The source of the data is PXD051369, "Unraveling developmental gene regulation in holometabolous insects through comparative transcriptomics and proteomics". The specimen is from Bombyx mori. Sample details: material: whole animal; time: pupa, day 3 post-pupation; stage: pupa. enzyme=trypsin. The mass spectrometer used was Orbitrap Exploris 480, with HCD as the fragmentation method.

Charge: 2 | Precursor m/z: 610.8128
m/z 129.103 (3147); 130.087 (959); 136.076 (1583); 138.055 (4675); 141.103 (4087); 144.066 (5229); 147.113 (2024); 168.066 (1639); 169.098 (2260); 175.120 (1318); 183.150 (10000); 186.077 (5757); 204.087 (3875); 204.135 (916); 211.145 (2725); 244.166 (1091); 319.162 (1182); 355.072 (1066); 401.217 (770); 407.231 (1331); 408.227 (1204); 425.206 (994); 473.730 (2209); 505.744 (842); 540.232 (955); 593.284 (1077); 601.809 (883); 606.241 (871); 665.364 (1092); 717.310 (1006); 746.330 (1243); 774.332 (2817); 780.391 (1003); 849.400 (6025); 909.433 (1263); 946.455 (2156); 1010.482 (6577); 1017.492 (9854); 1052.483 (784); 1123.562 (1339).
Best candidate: PITEDEKNFK
Estimated probability: 0.99
PTMs: none
Calculated monoisotopic mass: 1219.6085 Da
Precursor mass error: +2.1 ppm
Intensity explained: 33%
Backbone bonds with an ion: 7 of 9
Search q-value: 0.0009
Source protein: 60S ribosomal protein L13 (RpL13, Q5UAS6)
Precursor neutral mass: 1219.611 Da
Residues the ladder does not order: E6-K7, N8-F9
Ions assigned: 129.103 [y1-H2O], 130.087 [y1-NH3], 147.113 [y1], 183.150 [a2], 211.145 [b2], 408.227 [y3], 505.744 [y8++], 601.809 [prec-H2O++], 665.364 [y5], 780.391 [y6], 909.433 [y7], 1010.482 [y8], 1123.562 [y9]